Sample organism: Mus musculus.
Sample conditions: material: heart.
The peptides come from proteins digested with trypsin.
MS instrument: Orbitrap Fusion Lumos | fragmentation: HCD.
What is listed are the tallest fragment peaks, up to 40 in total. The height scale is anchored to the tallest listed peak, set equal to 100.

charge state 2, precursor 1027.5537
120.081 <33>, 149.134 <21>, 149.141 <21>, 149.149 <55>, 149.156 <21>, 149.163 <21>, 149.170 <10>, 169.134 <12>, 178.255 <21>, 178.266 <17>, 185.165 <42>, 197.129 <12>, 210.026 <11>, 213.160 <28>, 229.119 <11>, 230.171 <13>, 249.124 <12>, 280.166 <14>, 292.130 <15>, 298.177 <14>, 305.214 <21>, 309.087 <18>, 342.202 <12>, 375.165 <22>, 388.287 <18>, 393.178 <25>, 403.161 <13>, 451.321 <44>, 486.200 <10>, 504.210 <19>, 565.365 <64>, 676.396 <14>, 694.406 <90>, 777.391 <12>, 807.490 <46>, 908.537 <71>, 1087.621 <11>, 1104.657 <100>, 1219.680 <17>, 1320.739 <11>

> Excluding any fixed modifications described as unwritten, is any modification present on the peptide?
Yes. On the peptide: a TMTpro tag on K16.

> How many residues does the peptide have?
It has 16 residues.

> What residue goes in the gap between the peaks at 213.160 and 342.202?
A residue mass of 129.043, that of glutamate (E), matches the observed gap of 129.042.

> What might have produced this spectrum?
LVESGFTTDPVTIENK(+304.21)
ID confidence: almost certain

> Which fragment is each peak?
1104.657: y7, 694.406: y3, 908.537: y5, 565.365: y2, 807.490: y4, 451.321: y1, 185.165: a2, 120.081: immonium F, 213.160: b2, 393.178: SGFT internal, 305.214: whole tag, 1219.680: y8, 292.130: SGF internal, 280.166: PVT-18 internal, 676.396: y3-18, 298.177: PVT internal, 342.202: b3, 249.124: FT internal, 197.129: PV internal, 169.134: PV-28 internal, 1320.739: y9, 229.119: VE internal

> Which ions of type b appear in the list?
b2 and b3.

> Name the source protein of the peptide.
Immunoglobulin heavy constant mu (Ighm, P01872), residues 155 to 170.